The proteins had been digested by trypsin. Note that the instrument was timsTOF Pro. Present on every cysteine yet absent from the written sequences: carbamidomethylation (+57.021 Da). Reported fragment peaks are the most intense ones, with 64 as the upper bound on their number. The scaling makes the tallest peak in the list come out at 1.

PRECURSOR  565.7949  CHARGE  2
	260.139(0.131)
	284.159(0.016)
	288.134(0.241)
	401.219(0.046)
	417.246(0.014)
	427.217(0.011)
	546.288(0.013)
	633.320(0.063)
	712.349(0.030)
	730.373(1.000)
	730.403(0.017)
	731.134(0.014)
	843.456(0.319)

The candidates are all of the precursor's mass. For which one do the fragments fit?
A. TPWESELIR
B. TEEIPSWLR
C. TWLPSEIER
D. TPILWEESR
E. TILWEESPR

It's C: TWLPSEIER.

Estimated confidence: confident
Ions assigned:
| m/z | ion |
|---|---|
| 417.246 | y3 |
| 546.288 | y4 |
| 633.320 | y5 |
| 730.373 | y6 |
| 843.456 | y7 |
| 288.134 | b2 |
| 401.219 | b3 |
| 260.139 | a2 |
| 427.217 | internal-LPSE |